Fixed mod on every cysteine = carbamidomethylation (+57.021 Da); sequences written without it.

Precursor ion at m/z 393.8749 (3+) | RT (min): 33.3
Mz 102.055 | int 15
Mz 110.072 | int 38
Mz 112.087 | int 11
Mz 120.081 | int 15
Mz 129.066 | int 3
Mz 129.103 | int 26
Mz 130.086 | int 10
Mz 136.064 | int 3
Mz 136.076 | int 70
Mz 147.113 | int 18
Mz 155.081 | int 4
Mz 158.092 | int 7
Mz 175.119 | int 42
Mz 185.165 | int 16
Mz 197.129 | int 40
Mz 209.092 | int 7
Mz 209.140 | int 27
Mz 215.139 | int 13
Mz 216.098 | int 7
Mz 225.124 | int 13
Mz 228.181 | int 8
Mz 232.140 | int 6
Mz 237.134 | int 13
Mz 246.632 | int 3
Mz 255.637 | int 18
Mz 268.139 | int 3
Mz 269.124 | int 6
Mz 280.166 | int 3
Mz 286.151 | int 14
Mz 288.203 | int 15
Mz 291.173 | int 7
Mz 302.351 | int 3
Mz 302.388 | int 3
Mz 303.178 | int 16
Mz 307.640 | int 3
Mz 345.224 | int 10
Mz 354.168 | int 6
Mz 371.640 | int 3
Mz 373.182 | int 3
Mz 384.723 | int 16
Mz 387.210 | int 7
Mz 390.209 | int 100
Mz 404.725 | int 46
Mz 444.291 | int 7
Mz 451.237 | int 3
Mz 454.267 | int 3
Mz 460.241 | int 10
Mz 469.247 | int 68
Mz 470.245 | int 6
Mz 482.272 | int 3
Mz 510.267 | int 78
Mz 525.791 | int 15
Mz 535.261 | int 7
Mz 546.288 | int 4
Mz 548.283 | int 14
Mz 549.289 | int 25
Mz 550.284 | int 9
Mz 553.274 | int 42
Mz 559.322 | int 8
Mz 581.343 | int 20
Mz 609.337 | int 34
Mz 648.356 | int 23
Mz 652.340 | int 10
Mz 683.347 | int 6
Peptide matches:
1) ELERVYSQR	almost certain
Calculated mass: 1178.6044 Da
Bonds covered: 8 of 8
Peaks accounted for: a1 (102.055); imm(R-NH3) (112.087); imm(Y) (136.076); y1-NH3 (158.092); y1 (175.119); a2 (215.139); int SQ (216.098); b2-H2O (225.124); b4-H2O++ (255.637); y2-NH3 (286.151); y2 (303.178); b3-H2O (354.168); y3-NH3 (373.182); y3 (390.209); y6++ (404.725); y7-H2O++ (460.241); y7++ (469.247); b4-H2O (510.267); y8++ (525.791); y4-H2O (535.261); int ERVY (548.283); y4 (553.274); b5-H2O (609.337); y5 (652.340)

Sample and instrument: Organism(s): Homo sapiens. Enzyme used for proteolysis: trypsin. Note that fragmentation was by HCD.